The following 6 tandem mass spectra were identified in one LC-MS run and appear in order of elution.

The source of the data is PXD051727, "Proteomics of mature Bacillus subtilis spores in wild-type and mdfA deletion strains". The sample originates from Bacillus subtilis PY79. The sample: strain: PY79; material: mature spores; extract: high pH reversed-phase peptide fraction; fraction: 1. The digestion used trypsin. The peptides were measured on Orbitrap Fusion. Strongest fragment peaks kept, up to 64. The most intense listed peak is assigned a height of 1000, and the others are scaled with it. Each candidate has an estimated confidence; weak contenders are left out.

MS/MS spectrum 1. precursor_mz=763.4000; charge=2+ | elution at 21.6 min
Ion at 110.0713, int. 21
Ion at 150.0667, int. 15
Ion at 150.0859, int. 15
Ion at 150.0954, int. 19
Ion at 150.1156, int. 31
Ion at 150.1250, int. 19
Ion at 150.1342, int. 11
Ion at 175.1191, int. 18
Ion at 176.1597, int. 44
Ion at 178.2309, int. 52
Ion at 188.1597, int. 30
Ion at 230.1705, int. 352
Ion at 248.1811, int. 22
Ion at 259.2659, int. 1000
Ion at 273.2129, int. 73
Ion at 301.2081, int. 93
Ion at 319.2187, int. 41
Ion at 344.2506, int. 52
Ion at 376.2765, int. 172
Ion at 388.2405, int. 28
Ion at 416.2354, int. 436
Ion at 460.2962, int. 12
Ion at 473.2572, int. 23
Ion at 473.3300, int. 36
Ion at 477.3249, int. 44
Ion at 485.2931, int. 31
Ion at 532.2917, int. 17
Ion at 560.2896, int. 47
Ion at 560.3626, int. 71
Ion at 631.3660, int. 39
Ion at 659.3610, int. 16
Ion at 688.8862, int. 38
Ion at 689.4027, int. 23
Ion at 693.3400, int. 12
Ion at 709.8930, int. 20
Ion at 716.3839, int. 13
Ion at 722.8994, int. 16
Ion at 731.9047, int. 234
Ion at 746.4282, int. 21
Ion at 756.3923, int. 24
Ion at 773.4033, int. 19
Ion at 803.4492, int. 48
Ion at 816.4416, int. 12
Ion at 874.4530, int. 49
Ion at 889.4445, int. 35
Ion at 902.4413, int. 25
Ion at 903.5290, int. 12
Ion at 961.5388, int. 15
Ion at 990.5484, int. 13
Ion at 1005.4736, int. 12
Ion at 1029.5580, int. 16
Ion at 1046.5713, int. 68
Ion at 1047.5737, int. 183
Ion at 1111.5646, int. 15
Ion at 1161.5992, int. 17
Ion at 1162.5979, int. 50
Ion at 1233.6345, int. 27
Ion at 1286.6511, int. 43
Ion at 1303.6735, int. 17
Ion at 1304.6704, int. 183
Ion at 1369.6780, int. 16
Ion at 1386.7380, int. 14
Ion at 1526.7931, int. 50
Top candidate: (+229.16)-AN(+0.98)GSVGGEM(+15.99)TK(+229.16) (0.99)
Formula: C57[13C]8H110N14[15N]2O23S | Calculated monoisotopic mass: 1524.7860 Da | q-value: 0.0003
Ion assignments: 230.1705 = tag ion; 273.2129 = a1; 301.2081 = b1; 376.2765 = y1; 388.2405 = a2; 416.2354 = b2; 460.2962 = y2-NH3; 473.2572 = b3; 477.3249 = y2; 532.2917 = a4; 560.2896 = b4; 560.3626 = y3-CH4SO; 631.3660 = a5; 659.3610 = b5; 689.4027 = y4-CH4SO; 716.3839 = b6; 746.4282 = y5-CH4SO; 773.4033 = b7; 803.4492 = y6-CH4SO; 874.4530 = a8; 902.4413 = b8; 1046.5713 = y9-CH4SO; 1161.5992 = y10-CH4SO

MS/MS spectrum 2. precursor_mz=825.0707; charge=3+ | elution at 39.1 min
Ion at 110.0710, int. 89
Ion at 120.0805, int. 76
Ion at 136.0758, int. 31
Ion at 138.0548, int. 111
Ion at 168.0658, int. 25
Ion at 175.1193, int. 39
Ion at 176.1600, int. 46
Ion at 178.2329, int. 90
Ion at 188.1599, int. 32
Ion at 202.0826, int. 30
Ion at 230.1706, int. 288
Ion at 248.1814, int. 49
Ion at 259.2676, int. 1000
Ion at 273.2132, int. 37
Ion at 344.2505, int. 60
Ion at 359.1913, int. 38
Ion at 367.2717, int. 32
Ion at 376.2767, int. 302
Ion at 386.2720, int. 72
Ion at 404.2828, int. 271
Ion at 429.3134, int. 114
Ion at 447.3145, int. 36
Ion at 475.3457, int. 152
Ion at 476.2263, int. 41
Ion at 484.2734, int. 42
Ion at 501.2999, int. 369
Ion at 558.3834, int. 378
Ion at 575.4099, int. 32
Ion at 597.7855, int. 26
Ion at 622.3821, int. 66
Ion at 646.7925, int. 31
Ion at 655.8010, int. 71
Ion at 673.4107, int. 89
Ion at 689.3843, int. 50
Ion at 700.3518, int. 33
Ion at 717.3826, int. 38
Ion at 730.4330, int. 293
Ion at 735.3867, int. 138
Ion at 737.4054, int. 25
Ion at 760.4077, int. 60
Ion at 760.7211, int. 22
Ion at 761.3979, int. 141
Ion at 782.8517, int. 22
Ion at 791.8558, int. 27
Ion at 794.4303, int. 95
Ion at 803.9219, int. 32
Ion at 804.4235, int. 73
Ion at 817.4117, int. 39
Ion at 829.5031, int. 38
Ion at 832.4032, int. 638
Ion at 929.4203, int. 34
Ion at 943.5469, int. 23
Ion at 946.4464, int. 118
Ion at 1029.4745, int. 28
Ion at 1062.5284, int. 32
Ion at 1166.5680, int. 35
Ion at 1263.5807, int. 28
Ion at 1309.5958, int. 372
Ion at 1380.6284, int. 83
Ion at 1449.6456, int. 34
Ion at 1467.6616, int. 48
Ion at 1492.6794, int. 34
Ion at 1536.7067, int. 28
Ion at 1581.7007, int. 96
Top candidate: (+229.16)-RN(+0.98)SEN(+0.98)NTFDASNVGNM(+15.99)VK(+229.16) (0.95)
Formula: C96[13C]8H167N27[15N]2O38S | Calculated monoisotopic mass: 2472.1957 Da | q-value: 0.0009
Ion assignments: 120.0805 = imm F; 230.1706 = tag ion; 359.1913 = b4 2+; 376.2767 = y1; 386.2720 = b1; 475.3457 = y2; 484.2734 = b2-NH3; 501.2999 = b2; 558.3834 = y3-CH4SO; 597.7855 = b8 2+; 622.3821 = y3; 689.3843 = a4; 700.3518 = b4-NH3; 717.3826 = b4; 832.4032 = b5; 929.4203 = b6-NH3; 946.4464 = b6; 1029.4745 = b7-H2O; 1309.5958 = b9; 1380.6284 = b10; 1449.6456 = b11-H2O; 1467.6616 = b11; 1581.7007 = b12

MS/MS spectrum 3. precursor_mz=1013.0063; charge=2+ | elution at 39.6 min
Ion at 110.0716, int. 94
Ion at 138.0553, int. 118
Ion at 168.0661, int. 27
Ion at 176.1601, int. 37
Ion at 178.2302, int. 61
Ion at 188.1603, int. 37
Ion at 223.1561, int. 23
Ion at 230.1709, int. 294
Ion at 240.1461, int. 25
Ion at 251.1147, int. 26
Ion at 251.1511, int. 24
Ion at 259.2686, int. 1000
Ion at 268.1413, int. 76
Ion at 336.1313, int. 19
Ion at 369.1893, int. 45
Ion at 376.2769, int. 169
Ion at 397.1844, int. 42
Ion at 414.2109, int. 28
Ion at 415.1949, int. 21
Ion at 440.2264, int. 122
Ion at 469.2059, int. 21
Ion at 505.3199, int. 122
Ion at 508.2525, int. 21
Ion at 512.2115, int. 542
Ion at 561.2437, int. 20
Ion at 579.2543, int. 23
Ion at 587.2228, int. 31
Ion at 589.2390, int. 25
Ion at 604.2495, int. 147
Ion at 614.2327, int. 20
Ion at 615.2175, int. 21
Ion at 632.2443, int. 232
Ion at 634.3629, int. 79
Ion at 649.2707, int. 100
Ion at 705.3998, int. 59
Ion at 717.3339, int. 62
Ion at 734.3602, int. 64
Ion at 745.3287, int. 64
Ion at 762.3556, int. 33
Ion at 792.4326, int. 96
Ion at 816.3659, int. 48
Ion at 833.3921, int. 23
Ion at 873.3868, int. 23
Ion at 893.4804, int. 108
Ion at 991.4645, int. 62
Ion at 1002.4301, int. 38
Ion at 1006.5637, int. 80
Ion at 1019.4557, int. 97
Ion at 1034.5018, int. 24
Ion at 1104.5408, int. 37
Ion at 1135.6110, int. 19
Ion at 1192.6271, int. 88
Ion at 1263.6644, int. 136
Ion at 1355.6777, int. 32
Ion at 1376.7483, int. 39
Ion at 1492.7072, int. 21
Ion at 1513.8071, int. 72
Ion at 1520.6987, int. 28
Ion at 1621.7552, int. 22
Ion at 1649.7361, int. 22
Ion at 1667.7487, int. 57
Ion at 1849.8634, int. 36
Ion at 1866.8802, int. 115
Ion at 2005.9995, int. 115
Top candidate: (+229.16)-EDHIAGEITSAEEK(+229.16) + a potassium ion in place of a proton (+37.956 Da) (site open) (0.90)
Ion assignments: 110.0716 = imm H; 230.1709 = tag ion; 376.2769 = y1; 505.3199 = y2; 634.3629 = y3; 705.3998 = y4; 792.4326 = y5; 816.3659 = b13-H2O 2+; 893.4804 = y6; 1006.5637 = y7; 1019.4557 = b7; 1135.6110 = y8; 1192.6271 = y9; 1263.6644 = y10; 1376.7483 = y11; 1513.8071 = y12; 1520.6987 = b12; 1649.7361 = b13

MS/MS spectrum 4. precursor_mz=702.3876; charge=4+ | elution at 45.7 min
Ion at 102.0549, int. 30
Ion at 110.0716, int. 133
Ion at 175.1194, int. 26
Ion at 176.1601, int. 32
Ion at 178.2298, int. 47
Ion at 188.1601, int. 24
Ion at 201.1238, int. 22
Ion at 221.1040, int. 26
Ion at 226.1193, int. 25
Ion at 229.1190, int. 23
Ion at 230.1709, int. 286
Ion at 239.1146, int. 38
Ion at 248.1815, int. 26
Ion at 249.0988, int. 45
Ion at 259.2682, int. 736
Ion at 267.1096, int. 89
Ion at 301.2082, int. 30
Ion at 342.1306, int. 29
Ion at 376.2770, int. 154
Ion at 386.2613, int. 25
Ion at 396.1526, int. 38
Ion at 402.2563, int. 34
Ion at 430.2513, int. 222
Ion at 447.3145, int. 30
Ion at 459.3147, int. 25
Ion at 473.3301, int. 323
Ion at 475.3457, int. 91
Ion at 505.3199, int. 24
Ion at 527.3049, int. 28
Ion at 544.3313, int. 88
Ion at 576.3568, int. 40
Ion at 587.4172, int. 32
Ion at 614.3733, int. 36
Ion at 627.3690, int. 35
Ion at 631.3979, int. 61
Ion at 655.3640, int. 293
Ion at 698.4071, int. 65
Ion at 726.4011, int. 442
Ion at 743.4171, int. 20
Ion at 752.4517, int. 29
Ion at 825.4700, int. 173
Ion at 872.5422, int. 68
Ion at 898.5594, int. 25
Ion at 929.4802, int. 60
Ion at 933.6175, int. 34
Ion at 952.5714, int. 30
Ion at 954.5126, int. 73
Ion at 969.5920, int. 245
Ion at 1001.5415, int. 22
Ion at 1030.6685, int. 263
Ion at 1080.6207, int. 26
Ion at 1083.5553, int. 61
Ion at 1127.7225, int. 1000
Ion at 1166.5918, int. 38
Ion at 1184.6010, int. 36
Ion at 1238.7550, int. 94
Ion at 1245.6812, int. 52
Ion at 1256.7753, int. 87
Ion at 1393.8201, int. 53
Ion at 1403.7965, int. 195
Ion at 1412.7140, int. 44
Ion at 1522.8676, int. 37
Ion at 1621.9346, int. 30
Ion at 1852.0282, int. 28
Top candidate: (+229.16)-AEPQAVEETVEHEPPK(+229.16)AEK(+229.16) with an M+1 precursor (0.99)
Formula: C115[13C]12H204N27[15N]3O40 | Calculated monoisotopic mass: 2804.5165 Da | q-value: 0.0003
Ion assignments: 102.0549 = imm E; 110.0716 = imm H; 201.1238 = internal-TV; 226.1193 = internal-PQ; 229.1190 = internal-VE; 230.1709 = tag ion; 239.1146 = internal-EH-CO; 249.0988 = internal-EH-H2O; 267.1096 = internal-EH; 301.2082 = b1; 376.2770 = y1; 396.1526 = internal-EHE; 402.2563 = a2; 430.2513 = b2; 505.3199 = y2; 527.3049 = b3; 576.3568 = y3; 627.3690 = a4; 655.3640 = b4; 698.4071 = a5; 726.4011 = b5; 752.4517 = internal-PPK(+229.16)AE; 825.4700 = b6; 933.6175 = y4; 954.5126 = b7; 1030.6685 = y5; 1083.5553 = b8; 1127.7225 = y6; 1166.5918 = b9-H2O; 1184.6010 = b9; 1238.7550 = y7-H2O; 1256.7753 = y7; 1393.8201 = y8; 1412.7140 = b11; 1522.8676 = y9; 1621.9346 = y10; 1852.0282 = y12

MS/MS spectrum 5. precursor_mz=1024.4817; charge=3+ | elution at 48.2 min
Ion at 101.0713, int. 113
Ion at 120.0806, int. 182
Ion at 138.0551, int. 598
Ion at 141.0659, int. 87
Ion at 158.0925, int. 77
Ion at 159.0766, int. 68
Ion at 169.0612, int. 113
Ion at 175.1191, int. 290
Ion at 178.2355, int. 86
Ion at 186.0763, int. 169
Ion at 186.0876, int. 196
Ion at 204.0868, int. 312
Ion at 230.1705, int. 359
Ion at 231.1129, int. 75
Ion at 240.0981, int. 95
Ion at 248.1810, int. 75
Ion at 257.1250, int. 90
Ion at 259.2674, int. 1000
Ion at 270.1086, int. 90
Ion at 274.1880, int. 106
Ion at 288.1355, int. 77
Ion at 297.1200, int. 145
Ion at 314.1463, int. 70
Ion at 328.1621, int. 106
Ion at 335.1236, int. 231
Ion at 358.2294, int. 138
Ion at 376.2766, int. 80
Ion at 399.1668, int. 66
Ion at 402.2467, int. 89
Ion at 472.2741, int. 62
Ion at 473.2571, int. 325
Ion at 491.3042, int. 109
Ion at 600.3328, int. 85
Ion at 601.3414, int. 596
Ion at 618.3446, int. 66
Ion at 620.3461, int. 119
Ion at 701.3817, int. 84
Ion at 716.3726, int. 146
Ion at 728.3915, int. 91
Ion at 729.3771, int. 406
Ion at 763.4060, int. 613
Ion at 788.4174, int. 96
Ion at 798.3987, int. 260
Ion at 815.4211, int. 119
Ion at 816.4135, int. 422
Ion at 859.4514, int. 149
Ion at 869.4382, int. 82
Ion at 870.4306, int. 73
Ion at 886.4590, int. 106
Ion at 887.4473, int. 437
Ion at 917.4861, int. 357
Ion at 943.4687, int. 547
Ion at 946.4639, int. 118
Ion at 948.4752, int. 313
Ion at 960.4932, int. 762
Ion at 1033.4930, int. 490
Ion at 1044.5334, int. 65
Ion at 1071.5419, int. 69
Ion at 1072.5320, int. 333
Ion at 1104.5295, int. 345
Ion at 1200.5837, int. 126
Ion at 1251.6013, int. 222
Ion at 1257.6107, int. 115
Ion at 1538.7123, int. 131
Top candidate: (+229.16)-QNQQ(+0.98)SAGQQGQFGTEFASETDAQQVR with an M+1 precursor (0.90)
Formula: C124[13C]4H197N38[15N]O49 | Calculated monoisotopic mass: 3069.4227 Da
Ion assignments: 101.0713 = imm Q; 120.0806 = imm F; 158.0925 = y1-NH3; 175.1191 = y1; 230.1705 = tag ion; 257.1250 = internal-AGQ; 274.1880 = y2; 314.1463 = internal-GQQ; 328.1621 = internal-AQQ; 358.2294 = b1; 402.2467 = y3; 472.2741 = b2; 600.3328 = b3; 601.3414 = y5; 701.3817 = a4; 716.3726 = y6; 729.3771 = b4; 788.4174 = a5; 798.3987 = b5-H2O; 816.4135 = b5; 859.4514 = a6; 869.4382 = b6-H2O; 887.4473 = b6; 946.4639 = y8; 1033.4930 = y9; 1044.5334 = a8; 1072.5320 = b8; 1104.5295 = y10; 1200.5837 = b9; 1251.6013 = y11; 1257.6107 = b10; 1538.7123 = y14

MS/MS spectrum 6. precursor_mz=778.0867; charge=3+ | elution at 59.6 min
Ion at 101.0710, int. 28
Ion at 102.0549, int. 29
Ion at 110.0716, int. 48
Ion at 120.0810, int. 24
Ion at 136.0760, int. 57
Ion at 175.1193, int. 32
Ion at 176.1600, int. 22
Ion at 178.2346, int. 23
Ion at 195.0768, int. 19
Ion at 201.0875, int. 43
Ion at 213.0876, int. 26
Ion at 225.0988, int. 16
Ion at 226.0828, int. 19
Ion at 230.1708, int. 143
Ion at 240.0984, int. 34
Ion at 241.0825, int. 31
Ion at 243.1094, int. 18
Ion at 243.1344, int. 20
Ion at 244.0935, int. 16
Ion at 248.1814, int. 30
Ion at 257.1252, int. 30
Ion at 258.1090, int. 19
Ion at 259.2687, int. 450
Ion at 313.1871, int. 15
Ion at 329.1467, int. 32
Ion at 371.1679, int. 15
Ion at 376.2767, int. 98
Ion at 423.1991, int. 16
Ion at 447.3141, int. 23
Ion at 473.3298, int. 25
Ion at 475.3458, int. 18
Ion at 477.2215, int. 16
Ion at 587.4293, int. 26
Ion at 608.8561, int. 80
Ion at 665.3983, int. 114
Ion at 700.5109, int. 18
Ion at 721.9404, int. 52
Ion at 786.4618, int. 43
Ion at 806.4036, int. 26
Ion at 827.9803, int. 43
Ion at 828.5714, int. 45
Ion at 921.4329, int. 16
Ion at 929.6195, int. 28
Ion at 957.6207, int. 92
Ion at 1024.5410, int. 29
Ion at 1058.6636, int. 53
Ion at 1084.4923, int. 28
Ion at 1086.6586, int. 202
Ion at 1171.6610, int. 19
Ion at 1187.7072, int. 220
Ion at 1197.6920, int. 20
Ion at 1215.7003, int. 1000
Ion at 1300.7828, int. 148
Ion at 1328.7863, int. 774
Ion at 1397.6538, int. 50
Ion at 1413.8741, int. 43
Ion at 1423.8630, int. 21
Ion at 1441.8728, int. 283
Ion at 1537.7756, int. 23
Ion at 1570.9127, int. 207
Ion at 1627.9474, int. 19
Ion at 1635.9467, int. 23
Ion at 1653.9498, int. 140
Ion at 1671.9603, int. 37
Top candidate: (+229.16)-K(+229.16)LQEEELLETANQQEA with an M+1 precursor (0.98)
Formula: C94[13C]8H169N23[15N]2O36 | Calculated monoisotopic mass: 2330.2371 Da | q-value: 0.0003
Ion assignments: 101.0710 = imm Q; 102.0549 = imm E; 201.0875 = y2-H2O; 230.1708 = tag ion; 240.0984 = internal-QE-H2O; 243.1094 = internal-NQ; 243.1344 = internal-EL; 257.1252 = internal-QQ; 258.1090 = internal-QE; 329.1467 = y3-H2O; 371.1679 = internal-NQQ; 587.4293 = b1; 700.5109 = b2; 828.5714 = b3; 929.6195 = a4; 957.6207 = b4; 1058.6636 = a5; 1086.6586 = b5; 1187.7072 = a6; 1197.6920 = b6-H2O; 1215.7003 = b6; 1300.7828 = a7; 1328.7863 = b7; 1413.8741 = a8; 1423.8630 = b8-H2O; 1441.8728 = b8; 1570.9127 = b9; 1653.9498 = b10-H2O; 1671.9603 = b10